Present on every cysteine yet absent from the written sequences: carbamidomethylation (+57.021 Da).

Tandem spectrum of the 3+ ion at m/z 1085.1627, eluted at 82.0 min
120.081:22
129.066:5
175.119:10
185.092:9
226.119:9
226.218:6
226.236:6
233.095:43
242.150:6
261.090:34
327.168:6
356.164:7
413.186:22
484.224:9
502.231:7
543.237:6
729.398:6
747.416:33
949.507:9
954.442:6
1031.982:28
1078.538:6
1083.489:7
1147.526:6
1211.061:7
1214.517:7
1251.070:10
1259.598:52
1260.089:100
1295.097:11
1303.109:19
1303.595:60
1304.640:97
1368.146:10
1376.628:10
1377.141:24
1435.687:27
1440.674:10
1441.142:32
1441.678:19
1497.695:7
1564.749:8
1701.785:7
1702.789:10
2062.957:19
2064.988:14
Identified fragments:
120.081,immonium F
129.066,int. GA
175.119,y(1)
185.092,int. SP
226.119,int. PQ
233.095,a(2)
242.150,int. IGA
261.090,b(2)
327.168,int. PQT
356.164,b(3)-H2O
413.186,b(4)-H2O
484.224,b(5)-H2O
502.231,b(5)
729.398,y(7)-H2O
747.416,y(7)
949.507,y(9)
1031.982,y(18)++
1078.538,y(10)
1211.061,y(21)++
1251.070,y(22)-NH3++
1259.598,y(22)++
1260.089,y(22)++ isotope
1303.109,y(23)++
1304.640,y(12)
1376.628,y(24)++
1377.141,y(24)++ isotope
1435.687,y(13)
1440.674,y(26)++
1564.749,y(14)
1701.785,y(15)
1702.789,y(15) isotope
2062.957,y(18)
Top candidate: EMIGAFSPQTEPYTHEMPEETTPSGIFAR
Confidence: 99%
Not ruled out: nothing close
Modifications: none
Molecular formula: C143H213N35O48S2
Calculated monoisotopic mass: 3252.4744 Da
Precursor mass error: -2.5 ppm
Explained intensity: 77%
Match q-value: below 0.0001
From protein: Rho GDP-dissociation inhibitor 1 (LOC101261404, A0A3Q7G1D5)
Position in protein: 182-210
Protein's organism: Solanum lycopersicum
Neutral mass: 3252.466 Da
Residues whose order the peaks leave open: E1-M2, G4-A5, Q9-E11, P12-T14, P18-E19, P23-A28

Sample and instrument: Taxon: Solanum lycopersicum. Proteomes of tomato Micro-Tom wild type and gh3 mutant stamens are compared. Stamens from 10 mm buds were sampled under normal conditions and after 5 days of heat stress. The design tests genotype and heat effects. Experimental condition: strain: Micro-Tom; material: stamens from 10 mm floral buds. Peptides were generated by digestion with trypsin. Measurements were performed with Q Exactive as the instrument.